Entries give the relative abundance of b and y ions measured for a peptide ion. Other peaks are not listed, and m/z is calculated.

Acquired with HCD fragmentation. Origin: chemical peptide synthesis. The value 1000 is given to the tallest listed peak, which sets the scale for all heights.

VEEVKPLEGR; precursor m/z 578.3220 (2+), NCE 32
(1056.568 30) [y9]
(927.526 170) [y8]
(924.504 10) [b8]
(798.483 160) [y7]
(699.415 330) [y6]
(682.377 20) [b6]
(571.320 1000) [y5]
(528.788 190) [y9++]
(474.267 20) [y4]
(464.267 90) [y8++]
(457.229 60) [b4]
(399.745 30) [y7++]
(361.183 20) [y3]
(358.161 450) [b3]
(350.211 70) [y6++]
(286.164 20) [y5++]
(232.140 150) [y2]
(229.118 360) [b2]
(175.119 20) [y1]

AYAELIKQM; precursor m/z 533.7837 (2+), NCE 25
(995.523 40) [y8]
(917.509 160) [b8]
(832.460 1000) [y7]
(789.451 40) [b7]
(761.423 360) [y6]
(661.356 160) [b6]
(632.380 330) [y5]
(548.271 240) [b5]
(519.296 330) [y4]
(498.265 60) [y8++]
(459.258 30) [b8++]
(435.187 180) [b4]
(416.733 60) [y7++]
(406.212 470) [y3]
(306.145 260) [b3]
(278.117 160) [y2]
(235.108 770) [b2]
(150.058 140) [y1]

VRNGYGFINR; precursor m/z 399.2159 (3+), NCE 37
(647.326 330) [b6]
(606.336 477) [y5]
(590.305 102) [b5]
(549.314 193) [y4]
(427.241 341) [b4]
(402.246 784) [y3]
(370.220 102) [b3]
(289.162 500) [y2]
(256.177 102) [b2]
(175.119 1000) [y1]

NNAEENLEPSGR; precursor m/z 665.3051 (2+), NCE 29
(1101.517 360) [y10]
(1030.480 530) [y9]
(914.385 30) [b8]
(901.437 450) [y8]
(785.342 40) [b7]
(772.395 330) [y7]
(672.258 20) [b6]
(658.352 200) [y6]
(558.215 30) [b5]
(545.268 370) [y5]
(429.173 70) [b4]
(416.225 1000) [y4]
(319.172 30) [y3]
(300.130 290) [b3]
(232.140 30) [y2]
(229.093 440) [b2]
(175.119 30) [y1]

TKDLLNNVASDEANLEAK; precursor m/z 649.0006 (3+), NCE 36
(1047.495 1000) [y10]
(976.458 930) [y9]
(969.536 40) [b9]
(898.499 140) [b8]
(889.426 420) [y8]
(799.431 990) [b7]
(774.399 470) [y7]
(685.388 400) [b6]
(645.357 650) [y6]
(574.320 430) [y5]
(571.345 380) [b5]
(460.277 440) [y4]
(458.261 310) [b4]
(449.753 70) [b8++]
(400.219 350) [b7++]
(347.193 360) [y3]
(345.177 280) [b3]
(343.198 90) [b6++]
(230.150 250) [b2]
(218.150 620) [y2]
(173.092 70) [b3++]
(147.113 250) [y1]

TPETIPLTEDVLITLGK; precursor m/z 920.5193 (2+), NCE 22
(1512.888 30) [y14]
(1422.773 20) [b13]
(1411.841 40) [y13]
(1298.757 1000) [y12]
(1201.704 20) [y11]
(1088.620 40) [y10]
(987.572 30) [y9]
(869.995 40) [y16++]
(858.529 10) [y8]
(821.469 20) [y15++]
(752.419 20) [b7]
(706.424 20) [y13++]
(649.882 60) [y12++]
(644.434 10) [y6]
(542.282 640) [b5]
(531.350 20) [y5]
(429.198 130) [b4]
(418.266 60) [y4]
(328.150 50) [b3]
(317.218 20) [y3]
(204.134 30) [y2]
(199.108 20) [b2]

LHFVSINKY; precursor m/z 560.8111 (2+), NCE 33
(1007.531 20) [y8]
(870.472 370) [y7]
(811.446 70) [b7]
(723.404 140) [y6]
(697.403 70) [b6]
(624.335 140) [y5]
(584.319 160) [b5]
(537.303 40) [y4]
(504.269 280) [y8++]
(497.287 120) [b4]
(424.219 160) [y3]
(398.219 470) [b3]
(310.176 180) [y2]
(251.150 1000) [b2]
(182.081 210) [y1]

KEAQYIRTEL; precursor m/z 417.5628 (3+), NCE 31
(794.441 263) [y6]
(631.377 636) [y5]
(620.304 131) [b5]
(560.293 152) [b9++]
(518.293 1000) [y4]
(457.241 172) [b4]
(445.248 101) [b7++]
(329.182 172) [b3]
(258.145 192) [b2]
(132.102 566) [y1]